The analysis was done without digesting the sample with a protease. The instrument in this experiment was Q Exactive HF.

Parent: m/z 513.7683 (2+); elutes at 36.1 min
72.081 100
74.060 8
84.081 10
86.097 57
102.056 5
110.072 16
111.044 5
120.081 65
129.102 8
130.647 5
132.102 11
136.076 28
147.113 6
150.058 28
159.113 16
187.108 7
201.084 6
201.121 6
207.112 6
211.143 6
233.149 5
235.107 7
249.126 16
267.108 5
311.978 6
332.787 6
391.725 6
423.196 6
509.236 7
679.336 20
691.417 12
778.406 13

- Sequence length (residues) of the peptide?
  Residue count: 9.

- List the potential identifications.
  #1 HELELGVVM (confident)

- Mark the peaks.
  72.081	Imm-V
86.097	Imm-L/I
110.072	Imm-H
150.058	y(1)
249.126	y(2)
267.108	b(2)
509.236	b(4)
679.336	b(6)
778.406	b(7)

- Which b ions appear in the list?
  b2, b4, b6 and b7.

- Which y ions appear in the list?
  y1 and y2.

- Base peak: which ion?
  That's Imm-V at m/z 72.081, in other words the immonium ion of valine.